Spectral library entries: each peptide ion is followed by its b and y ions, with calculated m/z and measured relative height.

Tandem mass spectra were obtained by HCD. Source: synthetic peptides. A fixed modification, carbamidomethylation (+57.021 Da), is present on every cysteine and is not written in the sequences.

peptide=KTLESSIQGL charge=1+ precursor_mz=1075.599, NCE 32
317.182	17	y3
430.266	12	y4
472.277	28	b4
559.309	24	b5
646.341	52	b6
759.425	100	b7
887.483	65	b8
944.505	20	b9

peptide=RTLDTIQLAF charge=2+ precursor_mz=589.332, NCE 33
166.086	26	y1
237.123	17	y2
350.703	13	b6^2
414.732	9	b7^2
471.274	5	b8^2
486.267	9	b4
587.315	48	b5
700.399	48	b6
828.457	100	b7
941.541	23	b8
1012.579	10	b9

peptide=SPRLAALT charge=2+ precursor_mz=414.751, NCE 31
120.066	41	y1
233.150	4	y2
263.161	2	b5^2
298.679	1	b6^2
341.193	3	b3
454.277	3	b4
525.314	20	b5
596.352	100	b6
709.436	28	b7

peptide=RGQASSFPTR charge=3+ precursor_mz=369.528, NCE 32
171.598	2	b3^2
175.119	40	y1
187.113	17	y3^2
207.116	7	b4^2
214.130	4	b2
250.632	1	b5^2
276.167	17	y2
342.188	39	b3
373.219	100	y3
413.226	27	b4
500.258	9	b5
520.288	14	y4
587.290	27	b6
607.320	19	y5
694.352	5	y6

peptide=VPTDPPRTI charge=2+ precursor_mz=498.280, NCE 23
197.128	9	b2
292.182	6	y5^2
298.176	3	b3
400.219	2	y7^2
413.203	24	b4
448.745	100	y8^2
486.303	2	y4
583.356	47	y5
698.383	7	y6
799.431	17	y7
896.484	4	y8

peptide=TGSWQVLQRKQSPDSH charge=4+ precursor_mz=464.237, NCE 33
156.077	100	y1
159.076	35	b2
228.098	7	y4^2
243.109	62	y2
358.136	6	y3
399.211	4	y10^3
432.188	4	b4
455.188	27	y4
467.253	2	b12^3
474.920	3	y12^3
477.741	9	y8^2
536.946	8	y13^3
541.771	35	y9^2
542.221	18	y5
560.246	5	b5
565.957	4	y14^3
584.964	7	y15^3
598.313	76	y10^2
647.847	65	y11^2
670.279	2	y6
711.876	40	y12^2
798.374	3	y7
804.916	6	y13^2
1082.534	2	y9

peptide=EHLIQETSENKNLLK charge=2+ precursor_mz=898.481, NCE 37
147.113	5	y1
260.197	7	y2
267.109	95	b2
373.281	3	y3
380.193	100	b3
487.324	8	y4
493.277	10	b4
615.419	6	y5
621.336	4	b5
729.462	7	y6
750.378	4	b6
833.960	1	y14^2
858.504	3	y7
945.536	6	y8
1046.584	10	y9
1175.627	9	y10
1303.685	8	y11
1416.769	8	y12
1529.853	4	y13

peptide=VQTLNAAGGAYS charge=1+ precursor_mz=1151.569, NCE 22
228.134	4	b2
329.182	8	b3
442.266	4	b4
454.193	2	y5
525.230	10	y6
556.309	12	b5
596.267	23	y7
627.346	54	b6
698.383	58	b7
710.310	36	y8
755.405	24	b8
812.426	26	b9
823.394	12	y9
883.463	100	b10
924.442	22	y10
1046.526	78	b11
1052.501	2	y11

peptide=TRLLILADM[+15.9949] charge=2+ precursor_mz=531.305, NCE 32
166.053	100	y1
258.156	6	b2
281.080	84	y2
352.117	24	y3
355.750	1	b6^2
371.240	5	b3
465.201	11	y4
484.324	27	b4
578.285	2	y5
597.408	67	b5
710.492	64	b6
781.529	51	b7
896.556	58	b8

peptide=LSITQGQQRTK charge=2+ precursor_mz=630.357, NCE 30
201.123	33	b2
404.262	17	y3
415.255	17	b4
423.233	8	y7^2
473.757	75	y8^2
530.299	75	y9^2
532.320	17	y4
573.815	75	y10^2
660.379	17	y5
717.400	83	y6
845.459	67	y7
946.506	100	y8
1059.591	25	y9

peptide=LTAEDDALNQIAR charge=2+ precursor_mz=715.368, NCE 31
175.119	18	y1
215.139	38	b2
246.156	29	y2
286.176	4	b3
359.240	20	y3
415.219	6	b4
487.299	21	y4
530.246	5	b5
601.342	76	y5
608.302	3	y11^2
645.273	3	b6
658.826	3	y12^2
714.426	60	y6
716.310	5	b7
785.463	63	y7
829.394	2	b8
900.490	61	y8
1015.517	100	y9
1071.495	2	b10
1144.559	63	y10
1215.596	96	y11
1316.644	13	y12